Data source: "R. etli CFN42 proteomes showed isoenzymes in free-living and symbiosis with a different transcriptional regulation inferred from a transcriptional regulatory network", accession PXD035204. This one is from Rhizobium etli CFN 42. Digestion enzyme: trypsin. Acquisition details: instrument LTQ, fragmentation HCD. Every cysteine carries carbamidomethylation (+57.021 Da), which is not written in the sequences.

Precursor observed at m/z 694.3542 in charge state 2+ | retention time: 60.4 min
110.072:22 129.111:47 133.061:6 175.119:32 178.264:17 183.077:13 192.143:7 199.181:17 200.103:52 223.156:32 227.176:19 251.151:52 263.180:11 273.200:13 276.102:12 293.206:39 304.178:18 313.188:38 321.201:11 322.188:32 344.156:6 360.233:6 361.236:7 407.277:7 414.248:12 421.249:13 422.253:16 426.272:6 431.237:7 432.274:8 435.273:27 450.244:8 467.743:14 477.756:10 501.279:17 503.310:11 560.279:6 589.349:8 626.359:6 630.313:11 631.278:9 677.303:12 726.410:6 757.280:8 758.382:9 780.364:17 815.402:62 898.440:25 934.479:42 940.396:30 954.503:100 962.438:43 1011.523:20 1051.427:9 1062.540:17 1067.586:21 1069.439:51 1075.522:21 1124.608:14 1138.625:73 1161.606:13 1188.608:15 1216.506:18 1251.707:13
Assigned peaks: y1 +R 175.119, y4 +PAA 414.248, y5 +S 501.279, y8 +GQE 815.402, y9 +M(ox) 962.438, y10 +L 1075.522, y11 +L 1188.608, b2 +AQ 200.103, b3 +L 313.188, b4 +L 426.272, b7 +M(ox)GQ 758.382, y9-CH4SO 898.440, y10-CH4SO 1011.523, y11-CH4SO 1124.608, b2-NH3 183.077, int(LLM(ox)G) 431.237
Ranking:
* AQLLM(ox)GQESPAAR (0.99)
Molecular formula: C57H98N18O20S | Error: +0.9 ppm | Bond coverage: 8 of 12 | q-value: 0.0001 | Protein: Probable processing protease protein (RHE_CH00978, Q2KBJ7) | Location: 342-354 | Observed mass: 1386.694 Da